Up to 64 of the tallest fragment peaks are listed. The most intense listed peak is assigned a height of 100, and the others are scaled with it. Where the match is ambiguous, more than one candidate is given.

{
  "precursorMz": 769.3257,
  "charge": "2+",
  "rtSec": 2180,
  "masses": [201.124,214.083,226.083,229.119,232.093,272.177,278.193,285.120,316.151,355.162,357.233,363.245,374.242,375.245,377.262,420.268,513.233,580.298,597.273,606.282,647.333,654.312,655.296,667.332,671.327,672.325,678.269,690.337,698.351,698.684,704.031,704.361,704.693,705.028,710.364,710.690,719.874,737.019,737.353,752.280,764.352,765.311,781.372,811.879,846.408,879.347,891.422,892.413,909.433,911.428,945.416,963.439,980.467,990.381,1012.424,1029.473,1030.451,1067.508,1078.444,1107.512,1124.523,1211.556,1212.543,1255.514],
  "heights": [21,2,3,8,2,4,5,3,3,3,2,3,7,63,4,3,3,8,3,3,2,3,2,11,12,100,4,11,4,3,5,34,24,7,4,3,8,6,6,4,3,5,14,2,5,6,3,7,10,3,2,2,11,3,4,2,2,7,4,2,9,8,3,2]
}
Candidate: DLSGSAQNSGC[Carbamidomethyl]LS[Phospho]R[Label:13C(6)], 0.99
Mods: carbamidomethylation on C11, phosphorylation on S13 and a heavy SILAC label on R14 | Elemental formula: C49[13C]6H95N20O27PS | Precursor mass error: +2.2 ppm | Matched intensity: 28% | Cleavages seen: 6 of 13 | Order not fixed by the main ion series: D1-L2, G4-S5, A6-Q7, G10-R14
Matched peaks: 201.124: a2; 781.372: y7-H3PO4; 980.467: y9-H3PO4; 667.332: y6-H3PO4; 909.433: y8-H3PO4; 1124.523: y11-H3PO4; 580.298: y5-H3PO4; 229.119: b2; 1211.556: y12-H3PO4; 1067.508: y10-H3PO4; 879.347: y7; 765.311: y6; 678.269: y5; 1078.444: y9; 990.381: y8-NH3; 355.162: b4-H2O; 316.151: b3; 513.233: b6-H2O; 363.245: y3-H3PO4; 606.282: y12-H3PO4²⁺; 232.093: int SGS; 214.083: int SGS-H2O

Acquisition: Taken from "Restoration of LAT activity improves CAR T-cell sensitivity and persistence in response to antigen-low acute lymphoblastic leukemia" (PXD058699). The sample was taken from Homo sapiens. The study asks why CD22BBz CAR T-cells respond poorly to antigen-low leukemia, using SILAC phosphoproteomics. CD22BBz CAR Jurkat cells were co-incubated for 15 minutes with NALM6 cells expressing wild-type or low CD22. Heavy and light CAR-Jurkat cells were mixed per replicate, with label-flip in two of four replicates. The digest was prepared with trypsin. Spectra were recorded on Q Exactive HF-X using HCD fragmentation.